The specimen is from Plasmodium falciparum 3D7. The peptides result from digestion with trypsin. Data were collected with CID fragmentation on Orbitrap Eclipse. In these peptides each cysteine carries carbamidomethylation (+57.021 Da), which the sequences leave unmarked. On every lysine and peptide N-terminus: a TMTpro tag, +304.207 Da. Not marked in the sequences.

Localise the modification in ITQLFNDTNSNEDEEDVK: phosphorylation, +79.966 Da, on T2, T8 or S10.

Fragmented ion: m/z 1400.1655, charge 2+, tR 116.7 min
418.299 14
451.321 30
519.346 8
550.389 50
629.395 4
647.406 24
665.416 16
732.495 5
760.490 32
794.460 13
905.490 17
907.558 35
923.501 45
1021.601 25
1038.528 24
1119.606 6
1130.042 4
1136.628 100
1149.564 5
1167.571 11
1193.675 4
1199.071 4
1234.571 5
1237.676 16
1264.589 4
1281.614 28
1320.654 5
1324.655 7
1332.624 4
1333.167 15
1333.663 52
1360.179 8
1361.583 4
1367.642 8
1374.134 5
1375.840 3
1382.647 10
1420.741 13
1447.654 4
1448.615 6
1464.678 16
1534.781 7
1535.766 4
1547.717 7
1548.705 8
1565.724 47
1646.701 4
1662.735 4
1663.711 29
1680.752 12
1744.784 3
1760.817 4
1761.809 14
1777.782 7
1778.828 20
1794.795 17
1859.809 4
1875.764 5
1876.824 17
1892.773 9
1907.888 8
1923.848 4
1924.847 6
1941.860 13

The modified site is S10, giving ITQLFNDTNS[Phospho]NEDEEDVK. Ion(s) b8 at 1237.676 and y9 at 1448.615: match for S10, no match for T8. ion(s): b4 at 760.490, b5 at 907.558 and b7 at 1136.628 | fits: S10 | does not fit: T2.

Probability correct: 99%
Assignments:
1136.628  b7
550.389  y2
1565.724  y11-H3PO4
923.501  y5
907.558  b5
760.490  b4
451.321  y1
1663.711  y11
1281.614  y8
1021.601  b6
1038.528  y6
647.406  b3
1876.824  b13
905.490  y5-H2O
1794.795  y13-H3PO4
665.416  y3
1464.678  y10-H3PO4
1237.676  b8
418.299  b1
1761.809  b12
794.460  y4
1420.741  b10-H3PO4
1941.860  y14-H3PO4
1680.752  y12-H3PO4
1167.571  y7
1892.773  y13
519.346  b2
1907.888  b14-H3PO4
1534.781  b11-H3PO4
1119.606  b7-NH3
1448.615  y9
1875.764  y13-NH3
732.495  a4
1149.564  y7-H2O
1264.589  y8-NH3
1859.809  b13-NH3
629.395  b3-H2O
1744.784  b12-NH3